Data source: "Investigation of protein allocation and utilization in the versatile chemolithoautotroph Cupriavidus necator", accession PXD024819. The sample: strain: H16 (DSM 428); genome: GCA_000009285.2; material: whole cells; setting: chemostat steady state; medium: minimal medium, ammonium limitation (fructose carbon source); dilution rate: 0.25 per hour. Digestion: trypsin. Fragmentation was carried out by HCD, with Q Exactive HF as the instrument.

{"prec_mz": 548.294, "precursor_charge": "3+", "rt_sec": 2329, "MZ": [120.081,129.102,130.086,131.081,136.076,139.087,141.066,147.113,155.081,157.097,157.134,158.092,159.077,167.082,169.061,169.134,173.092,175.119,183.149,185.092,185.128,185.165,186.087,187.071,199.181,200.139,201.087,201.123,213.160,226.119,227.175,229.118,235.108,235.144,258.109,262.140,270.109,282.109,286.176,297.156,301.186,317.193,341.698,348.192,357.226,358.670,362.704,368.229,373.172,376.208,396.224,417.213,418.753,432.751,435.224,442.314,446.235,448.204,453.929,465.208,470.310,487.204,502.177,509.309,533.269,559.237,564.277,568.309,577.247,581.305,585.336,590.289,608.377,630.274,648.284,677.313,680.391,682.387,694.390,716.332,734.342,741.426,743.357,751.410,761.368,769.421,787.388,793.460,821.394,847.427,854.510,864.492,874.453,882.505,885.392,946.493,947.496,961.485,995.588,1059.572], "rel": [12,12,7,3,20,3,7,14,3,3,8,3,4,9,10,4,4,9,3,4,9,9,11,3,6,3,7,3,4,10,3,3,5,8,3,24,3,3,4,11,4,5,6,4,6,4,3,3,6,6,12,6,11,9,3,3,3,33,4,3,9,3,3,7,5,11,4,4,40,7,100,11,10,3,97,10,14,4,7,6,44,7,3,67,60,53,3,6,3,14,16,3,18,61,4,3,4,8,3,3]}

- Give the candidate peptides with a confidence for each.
  RVTIDPSLLAEGEDK
Reliability: 0.99

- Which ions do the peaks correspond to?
    120.081 b2-NH3²⁺
  129.102 y1-H2O
  130.086 y1-NH3
  147.113 y1
  157.097 internal PS-CO
  157.134 internal LA-CO
  159.077 internal EG-CO
  167.082 internal PS-H2O
  169.061 internal EG-H2O
  173.092 internal AE-CO
  185.092 internal PS
  185.128 internal LA
  187.071 internal EG
  199.181 internal LL-CO
  201.087 internal AE
  201.123 internal VT
  227.175 internal LL
  229.118 internal ID
  258.109 internal AEG
  262.140 y2
  341.698 b6²⁺
  357.226 b3
  373.172 y3-H2O
  376.208 b7-H2O²⁺
  432.751 b8-H2O²⁺
  442.314 a4
  448.204 y4
  470.310 b4
  559.237 y5-H2O
  568.309 b5-NH3
  577.247 y5
  585.336 b5
  630.274 y6-H2O
  648.284 y6
  682.387 b6
  741.426 a7
  743.357 y7-H2O
  751.410 b7-H2O
  761.368 y7
  769.421 b7
  854.510 a8
  864.492 b8-H2O
  874.453 y8
  882.505 b8
  961.485 y9
  995.588 b9

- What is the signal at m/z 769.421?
  The peak at m/z 769.421 is assigned to b7, which represents the first 7 residues (RVTIDPS), charge 1+.

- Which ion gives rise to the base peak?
  For m/z 585.336, the assignment is b5: the first 5 residues (RVTID), charge 1+.